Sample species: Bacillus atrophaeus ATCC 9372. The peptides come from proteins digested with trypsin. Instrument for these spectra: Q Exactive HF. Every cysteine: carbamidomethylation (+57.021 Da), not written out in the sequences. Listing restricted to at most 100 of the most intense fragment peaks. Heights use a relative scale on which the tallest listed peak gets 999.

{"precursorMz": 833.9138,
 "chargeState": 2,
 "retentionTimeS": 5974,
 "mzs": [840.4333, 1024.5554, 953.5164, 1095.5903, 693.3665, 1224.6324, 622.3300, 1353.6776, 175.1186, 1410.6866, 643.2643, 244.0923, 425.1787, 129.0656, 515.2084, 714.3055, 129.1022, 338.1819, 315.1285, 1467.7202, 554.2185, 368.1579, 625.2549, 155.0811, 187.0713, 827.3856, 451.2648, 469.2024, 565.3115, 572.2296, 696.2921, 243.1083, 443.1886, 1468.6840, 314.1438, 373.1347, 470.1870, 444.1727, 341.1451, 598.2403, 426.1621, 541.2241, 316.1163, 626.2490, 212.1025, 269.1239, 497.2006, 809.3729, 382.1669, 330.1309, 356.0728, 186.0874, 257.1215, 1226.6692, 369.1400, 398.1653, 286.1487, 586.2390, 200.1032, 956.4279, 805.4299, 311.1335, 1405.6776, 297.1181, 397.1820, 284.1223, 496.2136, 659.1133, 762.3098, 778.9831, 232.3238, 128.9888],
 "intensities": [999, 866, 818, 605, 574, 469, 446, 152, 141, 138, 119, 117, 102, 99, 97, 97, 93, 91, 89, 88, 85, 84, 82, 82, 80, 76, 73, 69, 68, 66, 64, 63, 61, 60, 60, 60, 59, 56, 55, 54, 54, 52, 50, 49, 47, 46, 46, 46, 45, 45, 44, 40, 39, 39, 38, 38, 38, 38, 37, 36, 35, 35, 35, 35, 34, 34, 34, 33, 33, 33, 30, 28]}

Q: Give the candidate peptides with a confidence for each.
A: GAAGGEEAALFAGNLYR, almost certain, 99%

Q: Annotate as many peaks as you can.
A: 129.0656: b2; 175.1186: y1; 186.0874: int. AGG; 187.0713: int. GE; 200.1032: b3; 243.1083: int. AGN; 244.0923: int. GGE; 257.1215: b4; 286.1487: a5; 314.1438: b5; 315.1285: int. AGGE; 330.1309: int. EEA; 338.1819: y2; 373.1347: int. GGEE; 425.1787: b6-H2O; 443.1886: b6; 451.2648: y3; 554.2185: b7-H2O; 565.3115: y4; 572.2296: b7; 622.3300: y5; 625.2549: b8-H2O; 643.2643: b8; 693.3665: y6; 696.2921: b9-H2O; 714.3055: b9; 809.3729: b10-H2O; 827.3856: b10; 840.4333: y7; 953.5164: y8; 1024.5554: y9; 1095.5903: y10; 1224.6324: y11; 1353.6776: y12; 1410.6866: y13; 1467.7202: y14

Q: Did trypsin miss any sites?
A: No missed sites.